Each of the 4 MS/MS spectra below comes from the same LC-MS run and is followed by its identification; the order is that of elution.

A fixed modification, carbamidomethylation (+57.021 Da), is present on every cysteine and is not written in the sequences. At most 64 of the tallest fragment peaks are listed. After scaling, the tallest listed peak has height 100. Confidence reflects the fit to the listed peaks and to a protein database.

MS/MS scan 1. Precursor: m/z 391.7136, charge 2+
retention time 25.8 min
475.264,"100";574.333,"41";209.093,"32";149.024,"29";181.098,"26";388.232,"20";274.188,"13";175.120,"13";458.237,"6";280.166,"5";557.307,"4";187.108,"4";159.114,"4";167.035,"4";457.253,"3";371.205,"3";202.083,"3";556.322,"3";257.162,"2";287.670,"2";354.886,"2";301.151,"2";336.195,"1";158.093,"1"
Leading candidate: [Gln->pyro-Glu]-QPVSNVR
How sure: 99%
Bond coverage: 6 of 6
Protein: Small muscular protein (SMPX, Q9UHP9)
Residues: 6-12
Species: Homo sapiens
Identified fragments: 158.093 y(1)-NH3+ | 159.114 int VS-CO | 175.120 y(1)+ | 181.098 a(2)+ | 187.108 int VS | 202.083 int SN | 209.093 b(2)+ | 257.162 y(2)-NH3+ | 274.188 y(2)+ | 280.166 a(3)+ | 287.670 y(5)++ | 301.151 int VSN | 336.195 y(6)++ | 371.205 y(3)-NH3+ | 388.232 y(3)+ | 457.253 y(4)-H2O+ | 458.237 y(4)-NH3+ | 475.264 y(4)+ | 556.322 y(5)-H2O+ | 557.307 y(5)-NH3+ | 574.333 y(5)+

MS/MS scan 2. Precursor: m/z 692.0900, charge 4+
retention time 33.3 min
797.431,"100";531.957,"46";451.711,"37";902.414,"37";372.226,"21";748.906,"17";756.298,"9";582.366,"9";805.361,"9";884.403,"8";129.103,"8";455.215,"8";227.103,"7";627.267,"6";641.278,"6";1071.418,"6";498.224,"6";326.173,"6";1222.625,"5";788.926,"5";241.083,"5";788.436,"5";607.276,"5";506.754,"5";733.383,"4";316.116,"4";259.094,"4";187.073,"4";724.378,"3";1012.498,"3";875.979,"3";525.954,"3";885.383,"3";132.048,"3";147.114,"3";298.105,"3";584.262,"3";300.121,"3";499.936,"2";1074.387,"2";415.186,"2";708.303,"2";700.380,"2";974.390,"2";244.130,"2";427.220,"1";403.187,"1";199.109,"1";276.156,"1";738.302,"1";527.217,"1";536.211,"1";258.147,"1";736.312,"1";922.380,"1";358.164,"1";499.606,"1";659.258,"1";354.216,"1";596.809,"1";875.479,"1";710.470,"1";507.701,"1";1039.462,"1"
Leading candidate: [Acetyl]-ECTPEVEEGVPPTSDEEKKPIPGAK
How sure: 90%
Bond coverage: 7 of 24
Protein: Small muscular protein (SMPX, Q9UHP9)
Residues: 37-61
Species: Homo sapiens
Identified fragments: 129.103 y(1)-H2O+ | 147.114 y(1)+ | 187.073 int EG | 199.109 int TP | 227.103 int PE | 241.083 int EE-H2O | 258.147 y(3)-NH3+ | 259.094 int EE | 298.105 int EEG-H2O | 316.116 int EEG | 326.173 int PEV | 354.216 y(4)-H2O+ | 358.164 int EVE | 372.226 y(4)+ | 415.186 int VEEG | 427.220 int TPEV | 455.215 int PEVE | 498.224 int PPTSD | 499.606 y(14)+++ | 499.936 y(14)+++ isotope | 531.957 y(15)+++ | 582.366 y(6)+ | 584.262 int PEVEE | 627.267 int PPTSDE | 641.278 int PEVEEG | 659.258 int PTSDEE | 700.380 y(13)++ | 748.906 y(14)++ | 788.926 y(15)-NH3++ | 797.431 y(15)++ | 875.479 y(17)++

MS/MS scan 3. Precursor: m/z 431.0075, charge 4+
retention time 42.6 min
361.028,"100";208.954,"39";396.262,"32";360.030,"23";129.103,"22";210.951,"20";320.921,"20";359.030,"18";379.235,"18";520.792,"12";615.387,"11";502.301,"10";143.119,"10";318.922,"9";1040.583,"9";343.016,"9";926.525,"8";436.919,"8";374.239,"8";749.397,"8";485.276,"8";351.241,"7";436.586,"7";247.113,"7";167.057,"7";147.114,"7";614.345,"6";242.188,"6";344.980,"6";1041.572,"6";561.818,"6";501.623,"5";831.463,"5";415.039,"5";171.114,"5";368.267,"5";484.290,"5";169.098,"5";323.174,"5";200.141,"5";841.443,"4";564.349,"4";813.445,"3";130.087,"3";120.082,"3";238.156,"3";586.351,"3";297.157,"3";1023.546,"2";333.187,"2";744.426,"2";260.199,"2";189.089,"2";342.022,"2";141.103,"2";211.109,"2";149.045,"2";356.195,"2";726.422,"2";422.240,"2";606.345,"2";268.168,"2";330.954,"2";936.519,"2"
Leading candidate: KLPGPAVNLSEIQNIK
How sure: 99%
Bond coverage: 10 of 15
Protein: Small muscular protein (SMPX, Q9UHP9)
Residues: 62-77
Species: Homo sapiens
Identified fragments: 129.103 y(1)-H2O+ | 130.087 y(1)-NH3+ | 147.114 y(1)+ | 238.156 b(5)-H2O++ | 242.188 b(2)+ | 260.199 y(2)+ | 268.168 int LPG | 323.174 int PGPA | 356.195 int IQN | 368.267 a(4)+ | 374.239 y(3)+ | 379.235 b(4)-NH3+ | 396.262 b(4)+ | 422.240 int PGPAV | 484.290 y(4)-H2O+ | 485.276 y(4)-NH3+ | 502.301 y(4)+ | 520.792 y(9)-H2O++ | 564.349 b(6)+ | 606.345 y(11)-NH3++ | 615.387 y(5)+ | 726.422 y(6)-H2O+ | 744.426 y(6)+ | 813.445 y(7)-H2O+ | 831.463 y(7)+ | 926.525 y(8)-H2O+ | 1040.583 y(9)-H2O+ | 1041.572 y(9)-NH3+

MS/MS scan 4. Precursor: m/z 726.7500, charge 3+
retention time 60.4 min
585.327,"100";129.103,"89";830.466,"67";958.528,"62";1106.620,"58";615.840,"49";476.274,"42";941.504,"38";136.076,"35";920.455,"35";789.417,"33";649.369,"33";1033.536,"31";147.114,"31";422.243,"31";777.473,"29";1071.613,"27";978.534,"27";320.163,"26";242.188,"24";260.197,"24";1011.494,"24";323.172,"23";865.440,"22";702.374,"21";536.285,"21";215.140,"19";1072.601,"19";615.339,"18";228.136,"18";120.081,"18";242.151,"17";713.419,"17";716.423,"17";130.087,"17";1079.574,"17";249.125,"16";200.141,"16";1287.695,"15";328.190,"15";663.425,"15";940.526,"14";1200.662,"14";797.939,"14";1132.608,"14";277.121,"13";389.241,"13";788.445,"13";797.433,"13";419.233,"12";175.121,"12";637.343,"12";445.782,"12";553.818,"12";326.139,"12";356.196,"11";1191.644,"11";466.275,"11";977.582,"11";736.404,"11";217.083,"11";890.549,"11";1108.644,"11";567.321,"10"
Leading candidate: KLPGPAVNLSEIQNIKSELK
How sure: 90%
Bond coverage: 10 of 19
Protein: Small muscular protein (SMPX, Q9UHP9)
Residues: 62-81
Species: Homo sapiens
Identified fragments: 129.103 y(1)-H2O+ | 130.087 y(1)-NH3+ | 147.114 y(1)+ | 242.188 b(2)+ | 260.197 y(2)+ | 389.241 y(3)+ | 445.782 b(9)++ | 476.274 y(4)+ | 553.818 b(11)++ | 663.425 b(7)+ | 777.473 b(8)+ | 890.549 b(9)+ | 977.582 b(10)+ | 1106.620 b(11)+

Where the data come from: The sample was taken from Homo sapiens. The proteins were cleaved with trypsin. Fragmentation = HCD.